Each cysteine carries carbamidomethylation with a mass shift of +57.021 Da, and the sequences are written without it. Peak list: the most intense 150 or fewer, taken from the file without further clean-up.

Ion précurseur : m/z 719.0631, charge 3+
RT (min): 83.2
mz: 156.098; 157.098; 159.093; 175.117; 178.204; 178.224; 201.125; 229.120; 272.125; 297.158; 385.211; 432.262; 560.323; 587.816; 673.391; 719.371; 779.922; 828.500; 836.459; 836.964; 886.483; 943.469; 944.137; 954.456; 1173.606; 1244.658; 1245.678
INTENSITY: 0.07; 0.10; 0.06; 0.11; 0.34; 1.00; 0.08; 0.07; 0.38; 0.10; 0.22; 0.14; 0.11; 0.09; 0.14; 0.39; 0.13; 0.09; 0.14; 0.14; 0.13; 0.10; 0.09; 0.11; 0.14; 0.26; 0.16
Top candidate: GVDLVLNSLAEEK[GG]LQASVR, 99%
Modified residues: a diglycine remnant of ubiquitin on K13
Theoretical neutral mass: 2154.1644 Da
Matched intensity: 44%
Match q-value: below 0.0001
Measured neutral mass: 2154.167 Da
Stretches of unproven order: G1-V2, N7-L9, E11-K13, A16-V18
Marked peaks: y(1) = 175.12, y(4) = 432.26, y(5) = 560.32, y(6) = 673.39, y(9) = 1173.61, y(10) = 1244.66, y(13)²⁺ = 779.92, y(14)²⁺ = 836.46, b(2) = 157.10, b(3) = 272.13, b(4) = 385.21, int SL = 201.13, int DL = 229.12, y(14)²⁺ iso1 = 836.96

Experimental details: Sample origin: Homo sapiens. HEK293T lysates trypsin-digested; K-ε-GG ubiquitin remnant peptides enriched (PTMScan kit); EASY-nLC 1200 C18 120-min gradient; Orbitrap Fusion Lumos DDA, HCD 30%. Sample conditions: strain: HEK293T; material: cells; genotype: mysterin RING finger and ATPase mutant (H4014N/K2426A/K2775A) overexpression; extract: K-ε-GG ubiquitin remnant peptide enrichment. Digestion was done with trypsin. The fragmentation method was HCD, and the measurements were made on Orbitrap Fusion Lumos.